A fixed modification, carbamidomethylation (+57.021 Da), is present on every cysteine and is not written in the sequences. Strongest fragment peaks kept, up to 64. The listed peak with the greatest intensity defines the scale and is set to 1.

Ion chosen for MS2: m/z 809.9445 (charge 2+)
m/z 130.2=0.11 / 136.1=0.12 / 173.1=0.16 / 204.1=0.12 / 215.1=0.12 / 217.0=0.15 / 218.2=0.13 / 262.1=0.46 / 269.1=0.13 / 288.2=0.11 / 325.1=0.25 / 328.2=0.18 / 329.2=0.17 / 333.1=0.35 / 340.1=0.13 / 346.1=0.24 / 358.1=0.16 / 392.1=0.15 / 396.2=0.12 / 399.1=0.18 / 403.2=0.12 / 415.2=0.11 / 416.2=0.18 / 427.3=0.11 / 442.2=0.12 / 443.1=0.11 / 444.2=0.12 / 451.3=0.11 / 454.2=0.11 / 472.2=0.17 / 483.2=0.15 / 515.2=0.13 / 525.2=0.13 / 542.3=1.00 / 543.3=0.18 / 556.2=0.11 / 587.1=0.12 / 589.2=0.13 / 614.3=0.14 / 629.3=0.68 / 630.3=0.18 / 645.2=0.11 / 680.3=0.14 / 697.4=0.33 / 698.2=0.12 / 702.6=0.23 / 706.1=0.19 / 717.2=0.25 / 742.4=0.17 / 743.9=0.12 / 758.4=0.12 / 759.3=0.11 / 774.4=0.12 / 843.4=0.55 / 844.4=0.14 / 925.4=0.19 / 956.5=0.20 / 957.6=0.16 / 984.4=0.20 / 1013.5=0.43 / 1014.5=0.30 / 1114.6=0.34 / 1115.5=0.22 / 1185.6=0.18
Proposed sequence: FNATATGITLSPVQAK - 99%
Mods: none; Elemental formula: C72H119N19O23; Monoisotopic mass: 1617.8726 Da; Bond coverage: 11 of 15; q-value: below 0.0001; Precursor neutral mass: 1617.874 Da; Order not fixed by the main ion series: F1-N2, P12-V13, Q14-K16
Assignments: b2 at 262.1, y3-H2O at 328.2, b3 at 333.1, y3 at 346.1, b4-H2O at 416.2, y4-H2O at 427.3, y5-NH3 at 525.2, y5 at 542.3, y5 isotope at 543.3, b6-NH3 at 589.2, y6 at 629.3, y6 isotope at 630.3, b7-H2O at 645.2, y7 at 742.4, b8-H2O at 758.4, y8 at 843.4, y8 isotope at 844.4, y9 at 956.5, y10 at 1013.5, y10 isotope at 1014.5, y11 at 1114.6, y11 isotope at 1115.5, y12 at 1185.6

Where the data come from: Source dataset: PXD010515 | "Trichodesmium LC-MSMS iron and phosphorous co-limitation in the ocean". Organism(s): Trichodesmium erythraeum IMS101. The sample: strain: IMS101. The proteins underwent trypsin digestion. Source instrument: Orbitrap Fusion. Fragment tolerance: 0.5 m/z.